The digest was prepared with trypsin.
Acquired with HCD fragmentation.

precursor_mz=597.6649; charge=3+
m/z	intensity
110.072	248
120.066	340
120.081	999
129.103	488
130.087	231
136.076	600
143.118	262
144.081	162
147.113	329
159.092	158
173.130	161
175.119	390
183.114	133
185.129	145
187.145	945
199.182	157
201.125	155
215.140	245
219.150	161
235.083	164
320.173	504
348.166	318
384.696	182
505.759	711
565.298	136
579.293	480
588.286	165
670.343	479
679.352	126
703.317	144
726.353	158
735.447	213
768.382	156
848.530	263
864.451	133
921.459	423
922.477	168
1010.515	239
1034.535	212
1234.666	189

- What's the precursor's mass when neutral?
  Using (m/z − 1.00728) × 3, the mass is 1789.973 Da.

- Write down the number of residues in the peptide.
  Peptide length = 15 residues.

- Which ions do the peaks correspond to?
  110.072 [immonium H] | 120.081 [immonium F] | 136.076 [immonium Y] | 175.119 [y1] | 187.145 [a2] | 215.140 [b2] | 588.286 [y4] | 864.451 [y6] | 921.459 [y7] | 1034.535 [y8] | 1234.666 [y10]

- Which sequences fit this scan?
  #1 TLQTISLLGYLHEFR (prob. 0.99)

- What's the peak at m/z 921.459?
  Ion y7 is the peak at m/z 921.459: the last 7 residues (GYLHEFR), charge 1+.

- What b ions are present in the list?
  b2.